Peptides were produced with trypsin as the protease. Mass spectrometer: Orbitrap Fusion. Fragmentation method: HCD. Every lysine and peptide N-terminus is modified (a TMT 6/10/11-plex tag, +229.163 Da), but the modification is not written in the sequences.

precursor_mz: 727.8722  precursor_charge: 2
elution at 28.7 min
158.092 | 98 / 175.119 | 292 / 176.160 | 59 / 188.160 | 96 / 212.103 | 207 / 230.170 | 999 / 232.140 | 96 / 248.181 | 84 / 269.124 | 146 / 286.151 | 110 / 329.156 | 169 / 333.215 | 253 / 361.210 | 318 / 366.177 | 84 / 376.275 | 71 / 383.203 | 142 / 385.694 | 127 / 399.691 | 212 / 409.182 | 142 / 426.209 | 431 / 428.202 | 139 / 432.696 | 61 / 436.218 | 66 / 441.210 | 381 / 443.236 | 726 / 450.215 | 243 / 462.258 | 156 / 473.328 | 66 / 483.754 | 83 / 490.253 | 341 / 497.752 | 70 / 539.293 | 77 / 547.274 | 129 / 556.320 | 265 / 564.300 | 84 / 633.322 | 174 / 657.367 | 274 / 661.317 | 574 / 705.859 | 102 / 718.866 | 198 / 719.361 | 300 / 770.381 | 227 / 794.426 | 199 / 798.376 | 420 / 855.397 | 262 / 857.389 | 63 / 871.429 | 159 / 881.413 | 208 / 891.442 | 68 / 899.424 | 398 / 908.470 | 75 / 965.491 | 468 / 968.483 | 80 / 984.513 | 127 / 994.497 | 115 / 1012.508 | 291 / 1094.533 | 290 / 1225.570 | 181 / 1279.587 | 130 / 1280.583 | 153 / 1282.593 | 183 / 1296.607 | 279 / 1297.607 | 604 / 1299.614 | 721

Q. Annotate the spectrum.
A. y(1)-NH3+ at 158.092, y(1)+ at 175.119, int. PN at 212.103, cleaved tag at 230.170, y(2)+ at 232.140, int. PNG at 269.124, y(3)-NH3+ at 329.156, a(1)+ at 333.215, b(1)+ at 361.210, b(5)++ at 399.691, y(4)-NH3+ at 426.209, b(6)-H2O++ at 441.210, y(4)+ at 443.236, b(6)++ at 450.215, a(2)+ at 462.258, b(2)+ at 490.253, b(7)-H2O++ at 497.752, y(5)-NH3+ at 539.293, b(3)+ at 547.274, y(5)+ at 556.320, a(4)+ at 633.322, y(6)+ at 657.367, b(4)+ at 661.317, p-H2O++ at 718.866, p-NH3++ at 719.361, a(5)+ at 770.381, y(7)+ at 794.426, b(5)+ at 798.376, a(6)+ at 871.429, b(6)-H2O+ at 881.413, y(8)-NH3+ at 891.442, b(6)+ at 899.424, y(8)+ at 908.470, y(9)+ at 965.491, a(7)+ at 984.513, b(7)-H2O+ at 994.497, b(7)+ at 1012.508, y(10)+ at 1094.533

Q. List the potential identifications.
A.
1. MEGNHTLPNGR [confident]

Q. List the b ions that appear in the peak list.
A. b1, b2, b3, b4, b5, b6 and b7.